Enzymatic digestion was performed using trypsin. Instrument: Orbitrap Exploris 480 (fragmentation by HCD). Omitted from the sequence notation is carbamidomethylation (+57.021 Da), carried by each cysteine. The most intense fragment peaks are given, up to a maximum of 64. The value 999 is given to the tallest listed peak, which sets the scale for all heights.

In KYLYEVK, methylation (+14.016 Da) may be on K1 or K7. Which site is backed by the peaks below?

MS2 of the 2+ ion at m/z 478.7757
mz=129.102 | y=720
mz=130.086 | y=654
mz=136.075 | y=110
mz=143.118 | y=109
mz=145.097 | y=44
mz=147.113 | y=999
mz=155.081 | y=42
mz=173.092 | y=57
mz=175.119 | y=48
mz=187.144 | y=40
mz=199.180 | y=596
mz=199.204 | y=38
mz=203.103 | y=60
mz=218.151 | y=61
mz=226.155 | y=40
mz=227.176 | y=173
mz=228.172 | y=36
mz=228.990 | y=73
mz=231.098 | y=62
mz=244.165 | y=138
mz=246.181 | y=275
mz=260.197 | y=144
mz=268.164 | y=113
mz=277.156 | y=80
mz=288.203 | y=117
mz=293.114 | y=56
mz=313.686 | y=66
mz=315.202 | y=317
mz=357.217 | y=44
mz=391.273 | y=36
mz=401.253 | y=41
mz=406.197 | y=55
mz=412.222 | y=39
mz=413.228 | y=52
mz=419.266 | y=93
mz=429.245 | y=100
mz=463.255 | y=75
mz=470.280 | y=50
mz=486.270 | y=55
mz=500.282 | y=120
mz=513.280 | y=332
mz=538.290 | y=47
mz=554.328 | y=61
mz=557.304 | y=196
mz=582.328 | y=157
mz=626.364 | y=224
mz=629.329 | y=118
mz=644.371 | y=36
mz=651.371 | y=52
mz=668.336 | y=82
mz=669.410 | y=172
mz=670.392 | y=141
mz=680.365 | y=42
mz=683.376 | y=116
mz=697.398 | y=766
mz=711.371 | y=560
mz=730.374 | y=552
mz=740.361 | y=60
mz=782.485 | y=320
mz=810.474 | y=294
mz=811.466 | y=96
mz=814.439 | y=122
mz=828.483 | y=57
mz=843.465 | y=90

The modification is located at K1, i.e. K[+14.0157]YLYEVK. Looking at y1 at 147.113, y2 at 246.181 and b5 at 711.371, the match is with K1, not with K7.

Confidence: 0.90
Assigned peaks:
129.10,y1-H2O
130.09,y1-NH3
136.08,Y immonium
147.11,y1
228.17,y2-H2O
246.18,y2
357.22,y3-H2O
391.27,a3
401.25,b3-H2O
406.20,int. LYE
419.27,b3
538.29,y4
582.33,b4
651.37,y5
683.38,a5
711.37,b5
814.44,y6